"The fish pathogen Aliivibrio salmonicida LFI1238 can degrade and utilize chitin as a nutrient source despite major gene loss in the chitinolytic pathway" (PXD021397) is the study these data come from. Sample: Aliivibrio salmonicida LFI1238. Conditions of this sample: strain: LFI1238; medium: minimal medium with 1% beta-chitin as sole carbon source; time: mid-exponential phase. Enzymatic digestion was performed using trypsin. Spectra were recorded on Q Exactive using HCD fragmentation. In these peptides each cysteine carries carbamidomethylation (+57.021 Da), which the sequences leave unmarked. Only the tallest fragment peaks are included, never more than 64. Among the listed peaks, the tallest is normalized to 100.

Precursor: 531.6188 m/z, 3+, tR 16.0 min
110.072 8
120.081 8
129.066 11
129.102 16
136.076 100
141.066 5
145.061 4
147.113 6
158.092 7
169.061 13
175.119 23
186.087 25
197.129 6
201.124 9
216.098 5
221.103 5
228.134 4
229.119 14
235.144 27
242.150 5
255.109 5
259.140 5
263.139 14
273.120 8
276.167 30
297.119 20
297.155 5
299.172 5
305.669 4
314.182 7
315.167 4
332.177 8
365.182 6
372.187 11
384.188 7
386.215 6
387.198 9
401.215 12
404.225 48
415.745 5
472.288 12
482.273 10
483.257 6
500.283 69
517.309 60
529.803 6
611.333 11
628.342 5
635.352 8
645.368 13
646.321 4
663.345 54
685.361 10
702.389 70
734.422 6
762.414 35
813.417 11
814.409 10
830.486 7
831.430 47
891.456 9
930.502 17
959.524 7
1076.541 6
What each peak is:
y1: 175.119
y2: 276.167
y3: 404.225
y4: 517.309
y5: 645.368
y6: 702.389
y7: 831.430
y8: 930.502
b4: 401.215
b5: 500.283
b6: 663.345
b6++: 332.177
b7: 762.414
b8: 891.456
b10: 1076.541
y1-NH3: 158.092
y2-NH3: 259.140
y3-H2O: 386.215
y3-NH3: 387.198
y5-NH3: 628.342
y5-H2O++: 314.182
y6-NH3: 685.361
y7-H2O: 813.417
y7-NH3: 814.409
b4-NH3: 384.188
b5-H2O: 482.273
b5-NH3: 483.257
b6-NH3: 646.321
a5: 472.288
a6: 635.352
a7: 734.422
int GS: 145.061
int GQ: 186.087
int VE-CO: 201.124
int SQ: 216.098
int QV: 228.134
int VE: 229.119
int VY-CO: 235.144
int QL: 242.150
int GSQ-H2O: 255.109
int VY: 263.139
int GSQ: 273.120
int SQV-H2O: 297.155
int GQL: 299.172
int SQV: 315.167
int GSQV: 372.187
immonium Y: 136.076
Assignment: KGSQVYVEGQLQTR (secure)
Modified residues: none; Chemical formula: C68H113N21O23; Calculated monoisotopic mass: 1591.8318 Da; Intensity explained: 86%; Backbone bonds with an ion: 10 of 13; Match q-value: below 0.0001; Protein match: Single-stranded DNA-binding protein (ssb, B6EM65)